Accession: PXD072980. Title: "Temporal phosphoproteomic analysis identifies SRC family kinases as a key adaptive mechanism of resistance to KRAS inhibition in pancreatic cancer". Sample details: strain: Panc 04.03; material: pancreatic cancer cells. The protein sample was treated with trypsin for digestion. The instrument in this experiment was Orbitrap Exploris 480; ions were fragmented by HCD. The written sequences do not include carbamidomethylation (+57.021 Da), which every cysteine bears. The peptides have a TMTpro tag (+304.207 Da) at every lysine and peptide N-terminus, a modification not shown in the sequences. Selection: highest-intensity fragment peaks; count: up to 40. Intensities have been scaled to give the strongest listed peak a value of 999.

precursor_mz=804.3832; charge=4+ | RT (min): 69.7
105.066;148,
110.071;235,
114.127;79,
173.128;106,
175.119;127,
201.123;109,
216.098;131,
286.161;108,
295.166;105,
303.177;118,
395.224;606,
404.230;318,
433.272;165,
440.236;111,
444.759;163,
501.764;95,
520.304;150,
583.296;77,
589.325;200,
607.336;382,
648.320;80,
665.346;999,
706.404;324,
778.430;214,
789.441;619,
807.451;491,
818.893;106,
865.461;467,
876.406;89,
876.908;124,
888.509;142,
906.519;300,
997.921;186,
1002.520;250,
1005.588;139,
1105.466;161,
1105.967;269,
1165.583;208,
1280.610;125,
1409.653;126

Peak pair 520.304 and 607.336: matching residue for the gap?
A residue mass of 87.032, that of serine (S), matches the observed gap of 87.032.

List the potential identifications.
QSSVTVVSQY[Phospho]DNLEDYHSLPQHQR [98%]

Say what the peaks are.
mz,ion
110.071,immonium H
173.128,internal VT-CO
175.119,y1
201.123,internal VT
216.098,internal SQ
303.177,y2
433.272,b1
440.236,y3
501.764,y8 2+
520.304,b2
583.296,y9 2+
589.325,b3-H2O
607.336,b3
648.320,y5-NH3
665.346,y5
706.404,b4
778.430,y6
789.441,b5-H2O
807.451,b5
818.893,y13 2+
865.461,y7
876.406,y14 2+
876.908,y14 2+ isotope
888.509,b6-H2O
906.519,b6
997.921,y15 2+
1002.520,y8
1005.588,b7
1105.466,y17 2+
1105.967,y17 2+ isotope
1165.583,y9
1280.610,y10
1409.653,y11

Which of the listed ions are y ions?
y1, y2, y3, y5, y6, y7, y8, y9, y10, y11, y13, y14, y15 and y17.

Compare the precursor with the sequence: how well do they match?
The theoretical m/z is 804.3836, which gives an error of -0.5 ppm.